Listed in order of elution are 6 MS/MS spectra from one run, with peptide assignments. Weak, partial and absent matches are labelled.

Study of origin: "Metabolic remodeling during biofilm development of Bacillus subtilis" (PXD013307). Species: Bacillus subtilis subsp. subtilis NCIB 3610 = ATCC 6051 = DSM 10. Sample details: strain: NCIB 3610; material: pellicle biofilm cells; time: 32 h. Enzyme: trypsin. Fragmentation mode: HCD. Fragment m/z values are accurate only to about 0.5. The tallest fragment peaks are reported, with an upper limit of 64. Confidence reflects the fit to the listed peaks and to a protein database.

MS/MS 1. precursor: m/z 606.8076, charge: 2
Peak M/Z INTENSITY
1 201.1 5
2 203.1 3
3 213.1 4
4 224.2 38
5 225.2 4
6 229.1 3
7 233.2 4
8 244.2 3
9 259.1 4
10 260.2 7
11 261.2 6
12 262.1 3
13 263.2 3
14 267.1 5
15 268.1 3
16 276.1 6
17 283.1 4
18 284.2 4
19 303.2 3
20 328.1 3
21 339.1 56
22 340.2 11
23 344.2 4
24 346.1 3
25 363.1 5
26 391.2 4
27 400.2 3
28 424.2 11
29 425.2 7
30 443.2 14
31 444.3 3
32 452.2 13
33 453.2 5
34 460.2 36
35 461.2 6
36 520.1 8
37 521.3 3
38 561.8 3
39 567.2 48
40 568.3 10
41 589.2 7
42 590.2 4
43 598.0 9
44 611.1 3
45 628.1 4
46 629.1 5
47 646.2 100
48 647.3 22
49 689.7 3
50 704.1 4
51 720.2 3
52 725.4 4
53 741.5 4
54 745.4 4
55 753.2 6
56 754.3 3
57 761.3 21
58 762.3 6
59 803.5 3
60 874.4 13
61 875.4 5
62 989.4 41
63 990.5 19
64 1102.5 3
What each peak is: -
ID: no peptide assigned

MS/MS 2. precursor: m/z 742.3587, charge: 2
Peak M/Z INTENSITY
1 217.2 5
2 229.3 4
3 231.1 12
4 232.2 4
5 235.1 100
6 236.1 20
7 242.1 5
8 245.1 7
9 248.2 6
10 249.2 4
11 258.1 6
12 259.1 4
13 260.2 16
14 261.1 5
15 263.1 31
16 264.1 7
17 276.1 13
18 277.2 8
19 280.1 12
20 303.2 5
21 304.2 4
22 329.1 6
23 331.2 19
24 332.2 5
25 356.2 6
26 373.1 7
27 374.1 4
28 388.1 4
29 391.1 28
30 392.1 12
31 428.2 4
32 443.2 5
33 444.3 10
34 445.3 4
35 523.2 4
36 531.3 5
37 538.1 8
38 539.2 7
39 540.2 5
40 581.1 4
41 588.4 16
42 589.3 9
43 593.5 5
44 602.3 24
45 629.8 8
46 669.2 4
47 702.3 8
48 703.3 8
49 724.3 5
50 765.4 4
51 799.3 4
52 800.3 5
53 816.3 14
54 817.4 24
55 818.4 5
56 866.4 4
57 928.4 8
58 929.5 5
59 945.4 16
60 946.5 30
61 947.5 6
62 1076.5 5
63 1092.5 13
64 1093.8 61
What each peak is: 260.2 -> y2; 331.2 -> y3; 444.3 -> y4; 531.3 -> y5; 588.4 -> y6; 703.3 -> y7; 817.4 -> y8; 946.5 -> y9; 263.1 -> b2; 391.1 -> b3; 538.1 -> b4; 242.1 -> y2-H2O; 799.3 -> y8-H2O; 800.3 -> y8-NH3; 928.4 -> y9-H2O; 1076.5 -> y10-NH3; 602.3 -> y11-H2O²⁺; 245.1 -> b2-H2O; 373.1 -> b3-H2O; 235.1 -> a2; 818.4 -> y8 isotope; 947.5 -> y9 isotope
ID: DFQFENN(deam)GSLAIK - 80%; else DFQFEN(deam)NGSLAIK - 15%

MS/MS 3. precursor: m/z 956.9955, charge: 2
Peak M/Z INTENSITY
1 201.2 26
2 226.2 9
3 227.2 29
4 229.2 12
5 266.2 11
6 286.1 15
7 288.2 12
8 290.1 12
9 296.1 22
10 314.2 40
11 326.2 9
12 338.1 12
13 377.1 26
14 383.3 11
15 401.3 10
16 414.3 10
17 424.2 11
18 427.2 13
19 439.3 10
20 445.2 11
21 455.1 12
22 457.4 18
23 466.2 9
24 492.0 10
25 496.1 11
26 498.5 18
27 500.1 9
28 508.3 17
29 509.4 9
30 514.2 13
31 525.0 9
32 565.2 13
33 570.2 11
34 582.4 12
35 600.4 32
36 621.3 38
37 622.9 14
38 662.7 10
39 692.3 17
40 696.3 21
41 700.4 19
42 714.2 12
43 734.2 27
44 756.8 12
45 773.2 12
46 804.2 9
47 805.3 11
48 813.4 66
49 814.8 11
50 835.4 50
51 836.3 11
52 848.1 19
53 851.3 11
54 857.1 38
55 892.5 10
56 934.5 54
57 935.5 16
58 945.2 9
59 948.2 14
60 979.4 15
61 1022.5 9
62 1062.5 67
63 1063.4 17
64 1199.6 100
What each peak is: 290.1 -> y2; 377.1 -> y3; 508.3 -> y4; 621.3 -> y5; 835.4 -> y7; 934.5 -> y8; 1062.5 -> y9; 1199.6 -> y10; 600.4 -> y10²⁺; 700.4 -> y12²⁺; 813.4 -> y14²⁺; 857.1 -> y15²⁺; 201.2 -> b2; 288.2 -> b3; 514.2 -> b5; 714.2 -> b7; 851.3 -> b8; 979.4 -> b9; 496.1 -> b5-H2O; 696.3 -> b7-H2O; 948.2 -> parent-H2O²⁺; 836.3 -> y7 isotope; 935.5 -> y8 isotope; 1063.4 -> y9 isotope
ID: SLSPESLHQVTILMSDR - 99%
Precursor error: +2.1 ppm
Matched intensity: 57%
Cleavage: one end was not made by the enzyme

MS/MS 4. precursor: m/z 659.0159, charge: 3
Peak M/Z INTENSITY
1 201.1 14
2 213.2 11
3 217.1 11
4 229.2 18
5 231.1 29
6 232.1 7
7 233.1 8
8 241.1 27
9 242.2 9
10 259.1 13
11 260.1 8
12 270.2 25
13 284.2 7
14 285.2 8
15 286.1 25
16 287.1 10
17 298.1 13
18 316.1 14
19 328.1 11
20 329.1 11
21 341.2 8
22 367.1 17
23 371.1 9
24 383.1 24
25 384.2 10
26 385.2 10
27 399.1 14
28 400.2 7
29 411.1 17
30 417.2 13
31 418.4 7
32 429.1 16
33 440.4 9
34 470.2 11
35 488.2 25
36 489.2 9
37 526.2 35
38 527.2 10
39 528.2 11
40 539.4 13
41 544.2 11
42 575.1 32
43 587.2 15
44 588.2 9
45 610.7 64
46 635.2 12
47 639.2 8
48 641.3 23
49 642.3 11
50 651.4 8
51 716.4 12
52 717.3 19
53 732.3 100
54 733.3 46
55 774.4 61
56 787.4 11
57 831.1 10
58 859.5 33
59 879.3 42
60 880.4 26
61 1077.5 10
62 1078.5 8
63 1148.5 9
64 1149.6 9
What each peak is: 232.1 -> y2; 417.2 -> y4; 488.2 -> y5; 635.2 -> y6; 732.3 -> y7; 879.3 -> y8; 1077.5 -> y9; 539.4 -> y9²⁺; 1148.5 -> y10; 575.1 -> y10²⁺; 610.7 -> y11²⁺; 716.4 -> y13²⁺; 774.4 -> y14²⁺; 859.5 -> y16²⁺; 259.1 -> b2; 316.1 -> b3; 429.1 -> b4; 544.2 -> b5; 328.1 -> y3-H2O; 470.2 -> y5-H2O; 298.1 -> b3-H2O; 526.2 -> b5-H2O; 639.2 -> b6-H2O; 231.1 -> a2; 329.1 -> y3-NH3 or b6²⁺; 440.4 -> y8²⁺ or y12³⁺; 489.2 -> y5 isotope; 527.2 -> b5-H2O isotope; 733.3 -> y7 isotope; 1078.5 -> y9 isotope
ID: EEGLDIVAAK(but)FPFAANGR - 85%
Precursor error: +2.4 ppm
Matched intensity: 60%

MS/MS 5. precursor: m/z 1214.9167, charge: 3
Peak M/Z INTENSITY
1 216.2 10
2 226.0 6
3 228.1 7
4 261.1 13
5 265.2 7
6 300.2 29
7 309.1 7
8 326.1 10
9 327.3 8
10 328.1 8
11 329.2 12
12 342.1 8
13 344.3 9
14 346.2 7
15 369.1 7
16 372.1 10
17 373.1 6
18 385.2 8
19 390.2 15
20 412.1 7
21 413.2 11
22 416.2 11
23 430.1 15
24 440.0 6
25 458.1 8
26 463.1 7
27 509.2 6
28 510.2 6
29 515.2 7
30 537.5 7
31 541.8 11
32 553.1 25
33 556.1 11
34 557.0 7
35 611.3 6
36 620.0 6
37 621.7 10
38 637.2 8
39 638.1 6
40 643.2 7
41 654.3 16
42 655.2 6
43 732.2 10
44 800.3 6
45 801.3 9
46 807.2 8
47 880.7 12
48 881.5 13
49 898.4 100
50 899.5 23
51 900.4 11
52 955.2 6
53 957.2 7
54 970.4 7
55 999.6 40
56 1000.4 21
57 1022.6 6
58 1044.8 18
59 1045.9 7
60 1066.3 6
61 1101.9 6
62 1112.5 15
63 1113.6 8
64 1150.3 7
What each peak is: 261.1 -> y2; 390.2 -> y3; 553.1 -> y4; 654.3 -> y5; 801.3 -> y6; 898.4 -> y7; 999.6 -> y8; 1112.5 -> y9; 300.2 -> b3; 413.2 -> b4; 880.7 -> b15²⁺; 1044.8 -> b18²⁺; 372.1 -> y3-H2O; 637.2 -> y5-NH3; 732.2 -> b7-H2O; 385.2 -> a4; 655.2 -> y5 isotope; 899.5 -> y7 isotope; 1000.4 -> y8 isotope; 1113.6 -> y9 isotope
ID: ALDLSSYYKNDTDWSSQLVQSQITPFTYENK via the M+1 peak - 80%; else ALDLSSYYKN(deam)DTDWSSQLVQSQITPFTYENK - 5%

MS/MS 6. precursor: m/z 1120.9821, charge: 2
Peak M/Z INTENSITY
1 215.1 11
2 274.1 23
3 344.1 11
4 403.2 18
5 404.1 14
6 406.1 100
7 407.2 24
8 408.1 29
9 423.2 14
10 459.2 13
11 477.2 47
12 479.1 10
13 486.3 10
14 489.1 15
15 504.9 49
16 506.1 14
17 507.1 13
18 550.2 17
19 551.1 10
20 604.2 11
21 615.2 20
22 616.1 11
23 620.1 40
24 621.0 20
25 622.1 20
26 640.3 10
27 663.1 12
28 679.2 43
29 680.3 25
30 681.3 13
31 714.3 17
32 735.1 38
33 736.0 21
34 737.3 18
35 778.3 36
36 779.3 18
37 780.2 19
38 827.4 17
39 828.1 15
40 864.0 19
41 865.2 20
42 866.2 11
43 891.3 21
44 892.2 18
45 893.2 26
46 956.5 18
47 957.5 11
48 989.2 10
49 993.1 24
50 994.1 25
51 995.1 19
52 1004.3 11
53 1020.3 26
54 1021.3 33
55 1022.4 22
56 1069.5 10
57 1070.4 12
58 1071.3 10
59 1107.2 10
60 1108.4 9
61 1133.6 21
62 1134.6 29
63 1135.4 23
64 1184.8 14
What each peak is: -
ID: no reliable match